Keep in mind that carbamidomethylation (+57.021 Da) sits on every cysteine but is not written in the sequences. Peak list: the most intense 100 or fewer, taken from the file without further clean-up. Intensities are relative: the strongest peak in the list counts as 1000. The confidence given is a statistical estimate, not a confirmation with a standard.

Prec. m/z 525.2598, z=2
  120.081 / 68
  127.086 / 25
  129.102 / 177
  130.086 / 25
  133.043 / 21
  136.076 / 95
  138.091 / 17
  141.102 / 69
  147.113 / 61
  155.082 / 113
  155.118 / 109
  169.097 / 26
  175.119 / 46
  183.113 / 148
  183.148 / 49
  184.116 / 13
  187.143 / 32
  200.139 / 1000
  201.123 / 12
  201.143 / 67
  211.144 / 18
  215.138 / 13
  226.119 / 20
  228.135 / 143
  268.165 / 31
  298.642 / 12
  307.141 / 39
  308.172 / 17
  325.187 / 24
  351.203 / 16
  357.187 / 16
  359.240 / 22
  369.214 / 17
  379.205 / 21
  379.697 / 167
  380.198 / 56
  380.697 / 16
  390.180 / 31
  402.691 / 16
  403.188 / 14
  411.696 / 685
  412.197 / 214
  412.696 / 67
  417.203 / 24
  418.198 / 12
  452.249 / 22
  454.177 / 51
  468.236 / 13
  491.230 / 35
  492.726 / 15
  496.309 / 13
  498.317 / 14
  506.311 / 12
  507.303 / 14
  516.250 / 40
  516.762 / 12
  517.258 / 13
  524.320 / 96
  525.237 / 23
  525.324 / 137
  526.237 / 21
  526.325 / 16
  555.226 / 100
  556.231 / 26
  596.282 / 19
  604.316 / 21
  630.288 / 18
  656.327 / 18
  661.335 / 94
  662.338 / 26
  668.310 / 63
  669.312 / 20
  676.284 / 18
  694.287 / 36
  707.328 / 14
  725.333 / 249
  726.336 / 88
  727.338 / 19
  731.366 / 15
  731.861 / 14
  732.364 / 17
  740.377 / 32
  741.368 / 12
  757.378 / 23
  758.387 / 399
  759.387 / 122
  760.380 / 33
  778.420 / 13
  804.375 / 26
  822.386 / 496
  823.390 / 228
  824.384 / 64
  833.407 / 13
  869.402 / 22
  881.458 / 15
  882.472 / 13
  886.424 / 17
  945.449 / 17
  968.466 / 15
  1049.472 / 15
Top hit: NLPGLTM(+15.99)CK 0.99
PTMs: oxidation on M7; Theoretical neutral mass: 1048.5045 Da; Cleavages seen: 8 of 8; Source protein: Hephaestin (cp, A0A8C4EIT7); Residues: 616-624; Organism: Dicentrarchus labrax
Peaks accounted for:
127.086  internal PG-28
129.102  y1-18
130.086  y1-17
133.043  C(cam) immonium
147.113  y1
155.082  internal PG
183.148  internal LP-28
187.143  internal LT-28
200.139  a2
201.143  a2 iso1
211.144  internal LP
215.138  internal LT
228.135  b2
268.165  internal LPG
307.141  y2
325.187  b3
369.214  internal PGLT
379.697  y7-64^2+
380.198  y7-64^2+ iso1
380.697  y7-64^2+ iso2
390.180  y3-64
402.691  y7-18^2+
403.188  y7-18^2+ iso1
411.696  y7^2+
412.197  y7^2+ iso1
412.696  y7^2+ iso2
454.177  y3
468.236  y8^2+
491.230  y4-64
516.250  precursor-18^2+
555.226  y4
556.231  y4 iso1
604.316  y5-64
661.335  y6-64
662.338  y6-64 iso1
668.310  y5
669.312  y5 iso1
676.284  internal PGLTM(+15.99)C
707.328  y6-18
725.333  y6
726.336  y6 iso1
727.338  y6 iso2
758.387  y7-64
759.387  y7-64 iso1
804.375  y7-18
822.386  y7
823.390  y7 iso1

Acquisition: Species sampled: Dicentrarchus labrax. The sample: material: blood serum. The sample was digested using trypsin. Instrument used: Orbitrap Exploris 480.